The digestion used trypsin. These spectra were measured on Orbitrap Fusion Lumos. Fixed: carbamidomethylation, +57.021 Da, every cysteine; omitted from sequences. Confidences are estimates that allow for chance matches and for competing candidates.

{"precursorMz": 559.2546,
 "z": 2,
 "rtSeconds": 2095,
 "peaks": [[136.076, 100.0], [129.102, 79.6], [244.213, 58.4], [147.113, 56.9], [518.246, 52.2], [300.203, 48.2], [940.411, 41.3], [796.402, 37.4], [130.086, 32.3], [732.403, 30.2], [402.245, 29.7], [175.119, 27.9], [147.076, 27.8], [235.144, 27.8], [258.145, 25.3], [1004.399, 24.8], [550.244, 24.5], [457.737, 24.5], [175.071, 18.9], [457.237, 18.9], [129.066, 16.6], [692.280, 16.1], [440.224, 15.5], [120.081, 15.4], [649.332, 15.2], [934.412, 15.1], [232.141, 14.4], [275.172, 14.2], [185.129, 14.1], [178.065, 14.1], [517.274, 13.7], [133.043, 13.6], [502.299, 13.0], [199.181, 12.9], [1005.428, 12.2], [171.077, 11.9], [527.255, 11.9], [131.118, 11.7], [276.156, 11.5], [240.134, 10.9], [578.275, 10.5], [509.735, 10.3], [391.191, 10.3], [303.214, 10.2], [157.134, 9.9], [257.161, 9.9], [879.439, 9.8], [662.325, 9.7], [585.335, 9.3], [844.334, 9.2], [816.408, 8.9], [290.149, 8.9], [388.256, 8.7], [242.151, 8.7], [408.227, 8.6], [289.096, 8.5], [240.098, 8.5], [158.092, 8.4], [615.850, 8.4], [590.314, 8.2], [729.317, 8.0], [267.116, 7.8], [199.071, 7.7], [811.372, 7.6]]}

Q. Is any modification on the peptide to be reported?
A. Affirmative: oxidation on M3 and oxidation on M5.

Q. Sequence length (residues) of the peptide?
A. 9 amino acid residues.

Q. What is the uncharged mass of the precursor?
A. 1116.495 Da, i.e. (m/z − 1.00728) × 2.

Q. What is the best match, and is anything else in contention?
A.
  SSM(ox)FM(ox)NLQK - 0.99

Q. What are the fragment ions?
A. 120.081 (imm. F), 129.102 (y1-H2O), 130.086 (y1-NH3), 147.076 (a2), 147.113 (y1), 175.071 (b2), 257.161 (y2-H2O), 258.145 (y2-NH3), 275.172 (y2), 388.256 (y3), 502.299 (y4), 527.255 (parent-CH4SO²⁺), 550.244 (parent-H2O²⁺), 585.335 (y5-CH4SO), 649.332 (y5), 732.403 (y6-CH4SO), 796.402 (y6), 879.439 (y7-CH4SO)

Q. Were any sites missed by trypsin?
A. No missed sites.